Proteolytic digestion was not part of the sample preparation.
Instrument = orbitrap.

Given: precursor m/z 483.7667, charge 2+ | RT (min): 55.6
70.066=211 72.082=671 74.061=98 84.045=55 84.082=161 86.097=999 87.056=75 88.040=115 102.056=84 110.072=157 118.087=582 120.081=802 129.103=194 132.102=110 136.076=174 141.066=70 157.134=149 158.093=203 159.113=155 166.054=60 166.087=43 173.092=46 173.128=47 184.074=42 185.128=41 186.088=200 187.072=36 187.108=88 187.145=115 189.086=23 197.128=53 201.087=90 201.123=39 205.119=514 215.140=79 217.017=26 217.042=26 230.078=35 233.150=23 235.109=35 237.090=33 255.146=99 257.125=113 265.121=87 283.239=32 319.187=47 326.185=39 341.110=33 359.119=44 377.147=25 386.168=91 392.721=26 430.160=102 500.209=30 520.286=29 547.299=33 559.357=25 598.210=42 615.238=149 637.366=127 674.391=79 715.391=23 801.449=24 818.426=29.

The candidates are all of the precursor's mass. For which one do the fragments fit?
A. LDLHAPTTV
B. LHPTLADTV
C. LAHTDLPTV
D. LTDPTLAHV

D
Match counts for b and y ions: 1 for A, 1 for B, 2 for C and 6 for D.

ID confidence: 95%
Annotation:
mz,ion
118.087,y1
255.146,y2
326.185,y3
637.366,y6
319.187,y6(2+)
215.140,b2
197.128,b2-H2O
187.145,a2
520.286,internal PTLAH
70.066,immonium P
72.082,immonium V
74.061,immonium T
86.097,immonium L/I
88.040,immonium D
110.072,immonium H